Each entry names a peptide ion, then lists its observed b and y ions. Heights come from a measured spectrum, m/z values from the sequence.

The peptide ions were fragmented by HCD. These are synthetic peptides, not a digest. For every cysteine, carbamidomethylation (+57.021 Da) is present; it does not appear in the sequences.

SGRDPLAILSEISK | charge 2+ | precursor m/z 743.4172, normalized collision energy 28
[147.113]=3030[y1] [234.145]=10000[y2] [301.162]=924[b3] [347.229]=4180[y3] [405.727]=1841[b8 2+] [416.189]=5938[b4]
[462.269]=2493[b9 2+] [476.271]=1588[y4] [505.785]=1294[b10 2+] [563.304]=3667[y5] [570.306]=2573[b11 2+] [626.326]=1510[b6]
[626.848]=927[b12 2+] [670.364]=1970[b13 2+] [676.388]=4390[y6] [697.363]=2971[b7] [789.472]=1696[y7] [810.447]=6997[b8]
[860.509]=1021[y8] [923.531]=4753[b9] [1010.563]=1086[b10] [1070.646]=4851[y10] [1139.605]=9238[b11] [1185.672]=771[y11]
[1252.690]=5566[b12] [1339.722]=2805[b13]

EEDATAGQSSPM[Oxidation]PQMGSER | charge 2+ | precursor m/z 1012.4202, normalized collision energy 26
[175.119]=896[y1] [259.092]=161[b2] [304.162]=401[y2] [374.119]=549[b3] [391.194]=479[y3] [445.157]=682[b4]
[448.215]=2445[y4] [524.731]=112[y9 2+] [546.204]=1370[b5] [579.255]=773[y5] [617.241]=1438[b6] [674.263]=696[b7]
[675.792]=135[y12 2+] [704.303]=440[y13 2+] [739.822]=784[y14 2+] [790.346]=1180[y15 2+] [802.321]=2352[b8] [804.367]=3674[y7]
[825.864]=883[y16 2+] [883.378]=556[y17 2+] [889.353]=1675[b9] [951.402]=585[y8] [976.385]=1757[b10] [1048.455]=10000[y9]
[1135.487]=4502[y10] [1220.474]=803[b12] [1222.519]=5303[y11] [1350.578]=1069[y12] [1407.599]=3740[y13] [1478.636]=1427[y14]
[1576.625]=154[b15] [1579.684]=341[y15]

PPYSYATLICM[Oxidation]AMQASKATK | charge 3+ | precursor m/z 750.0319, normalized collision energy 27
[147.113]=8027[y1] [248.160]=2754[y2] [319.198]=3079[y3] [432.734]=2017[y8 2+] [621.786]=9316[y11 2+] [678.328]=4380[y12 2+]
[733.420]=6001[y7] [780.356]=4490[b7] [864.461]=8423[y8] [893.440]=9727[b8] [902.444]=2864[y16 2+] [935.498]=6313[y9]
[945.960]=6523[y17 2+] [1000.968]=3943[b18 2+] [1006.524]=10000[b9] [1027.491]=3347[y18 2+] [1076.018]=3000[y19 2+] [1082.533]=3518[y10]
[1242.564]=3948[y11]

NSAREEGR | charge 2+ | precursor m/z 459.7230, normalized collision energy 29
[175.119]=3198[y1] [202.082]=1335[b2] [232.140]=10000[y2] [359.186]=669[y6 2+] [361.183]=2474[y3] [490.226]=2627[y4]
[558.263]=1390[b5] [687.306]=6797[b6] [744.327]=1769[b7]

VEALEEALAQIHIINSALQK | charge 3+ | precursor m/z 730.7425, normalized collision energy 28
[147.113]=770[y1] [229.118]=7598[b2] [300.155]=4485[b3] [413.239]=1058[b4] [632.872]=570[y11 2+] [668.391]=2236[y12 2+]
[671.325]=505[b6] [724.933]=2427[y13 2+] [742.362]=560[b7] [760.451]=3052[y14 2+] [773.452]=705[y7] [824.973]=6216[y15 2+]
[889.494]=8091[y16 2+] [946.036]=4573[y17 2+] [981.555]=10000[y18 2+] [1023.595]=1204[y9] [1046.076]=856[y19 2+] [1136.679]=847[y10]

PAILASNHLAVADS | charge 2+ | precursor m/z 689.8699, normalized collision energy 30
[106.050]=721[y1] [169.097]=10000[b2] [221.077]=2152[y2] [282.181]=7910[b3] [292.114]=595[y3] [391.182]=624[y4]
[395.265]=1879[b4] [402.722]=2032[b8 2+] [459.264]=2739[b9 2+] [462.219]=212[y5] [466.302]=851[b5] [494.782]=7075[b10 2+]
[544.317]=2534[b11 2+] [575.304]=194[y6] [579.835]=507[b12 2+] [637.349]=1987[b13 2+] [712.362]=436[y7] [804.436]=1371[b8]
[826.405]=394[y8] [913.437]=1099[y9] [917.520]=1211[b9] [984.474]=2338[y10] [988.557]=2659[b10] [1087.626]=1552[b11]
[1097.559]=2129[y11] [1158.663]=505[b12] [1210.643]=1282[y12] [1281.680]=707[y13]

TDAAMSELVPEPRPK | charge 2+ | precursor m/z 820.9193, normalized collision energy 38
[147.113]=492[y1] [217.082]=5132[b2] [244.166]=943[y2] [288.119]=7412[b3] [359.156]=2625[b4] [490.197]=648[b5]
[497.319]=9414[y4] [577.229]=230[b6] [626.362]=220[y5] [706.271]=337[b7] [723.415]=10000[y6] [819.355]=288[b8]
[822.483]=3403[y7] [935.567]=2771[y8] [1064.610]=1608[y9] [1151.642]=4612[y10] [1282.682]=2019[y11] [1353.719]=554[y12]
[1424.757]=242[y13]

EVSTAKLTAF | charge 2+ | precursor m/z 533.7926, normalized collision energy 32
[166.086]=10000[y1] [229.118]=2759[b2] [237.123]=2444[y2] [451.253]=718[b9 2+] [451.255]=718[y4] [579.350]=2192[y5]
[650.387]=2593[y6] [838.467]=4666[y8]

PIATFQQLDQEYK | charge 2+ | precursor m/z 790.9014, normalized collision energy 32
[147.113]=2211[y1] [211.144]=10000[b2] [282.181]=9468[b3] [310.176]=3877[y2] [383.229]=2188[b4] [439.219]=1060[y3]
[526.256]=257[y8 2+] [530.297]=524[b5] [567.277]=3501[y4] [658.356]=731[b6] [682.304]=2732[y5] [786.414]=499[b7]
[795.388]=2617[y6] [923.447]=2720[y7] [1014.525]=836[b9] [1051.505]=2103[y8] [1198.574]=2717[y9] [1271.627]=484[b11]
[1299.622]=3052[y10] [1370.659]=6421[y11] [1483.743]=858[y12]